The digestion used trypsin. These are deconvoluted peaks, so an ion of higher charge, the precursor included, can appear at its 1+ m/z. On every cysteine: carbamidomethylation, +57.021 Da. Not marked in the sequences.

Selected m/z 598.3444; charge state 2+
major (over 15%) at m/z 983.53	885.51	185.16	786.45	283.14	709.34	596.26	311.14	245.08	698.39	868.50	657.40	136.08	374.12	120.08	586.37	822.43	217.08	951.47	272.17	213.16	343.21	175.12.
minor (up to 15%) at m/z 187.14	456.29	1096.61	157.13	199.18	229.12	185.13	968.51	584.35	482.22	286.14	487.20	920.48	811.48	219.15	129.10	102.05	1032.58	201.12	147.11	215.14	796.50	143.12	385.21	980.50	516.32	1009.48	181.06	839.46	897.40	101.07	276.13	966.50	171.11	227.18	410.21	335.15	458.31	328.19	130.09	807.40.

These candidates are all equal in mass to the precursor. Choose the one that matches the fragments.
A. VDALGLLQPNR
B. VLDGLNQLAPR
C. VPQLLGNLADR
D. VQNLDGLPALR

Choose B, VLDGLNQLAPR. How many b and y ions does each candidate match? 3 for A, 13 for B, 2 for C and 3 for D.

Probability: 99%
Ion assignments: y9 = 983.53; a2 = 185.16; y6 = 698.39; y8 = 868.50; y2 = 272.17; b2 = 213.16; y3 = 343.21; y1 = 175.12; y4 = 456.29; y10 = 1096.61; y5 = 584.35; int LDG = 286.14; y7 = 811.48; b4 = 385.21; Q immonium = 101.07; y9-NH3 = 966.50; b3 = 328.19